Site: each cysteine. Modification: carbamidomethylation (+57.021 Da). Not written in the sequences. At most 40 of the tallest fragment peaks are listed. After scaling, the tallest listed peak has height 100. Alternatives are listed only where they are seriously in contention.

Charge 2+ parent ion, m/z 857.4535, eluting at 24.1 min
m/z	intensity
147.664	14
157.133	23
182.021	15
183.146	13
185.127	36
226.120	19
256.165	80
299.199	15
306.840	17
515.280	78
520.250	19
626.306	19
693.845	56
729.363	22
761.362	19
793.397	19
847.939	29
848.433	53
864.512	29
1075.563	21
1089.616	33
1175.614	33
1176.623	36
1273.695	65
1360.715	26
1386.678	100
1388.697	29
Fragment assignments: 864.512 -> y9, 1089.616 -> y12, 1273.695 -> y14, 1360.715 -> y15, 226.120 -> b3, 520.250 -> b6-H2O, 761.362 -> b9-H2O, 848.433 -> prec-H2O^2
Peptide call: AGPQSPSPGAPPAAKPARG
P(correct): 90%
Calculated mass: 1712.8958 Da
Intensity explained: 29%
Bond coverage: 5 of 18
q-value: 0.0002
Protein: Tetraspanin-10 (TSPAN10, Q9H1Z9)
Position in protein: 337-355
Observed mass: 1712.892 Da

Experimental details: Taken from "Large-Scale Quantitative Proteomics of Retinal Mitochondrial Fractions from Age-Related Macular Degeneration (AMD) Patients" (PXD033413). Source species: Homo sapiens. Sample details: material: retinal pigment epithelium, organelle-enriched fraction; clinical group: early AMD (Minnesota Grading System stage 2). Proteins were digested with trypsin. The spectra were recorded on Orbitrap Fusion Lumos.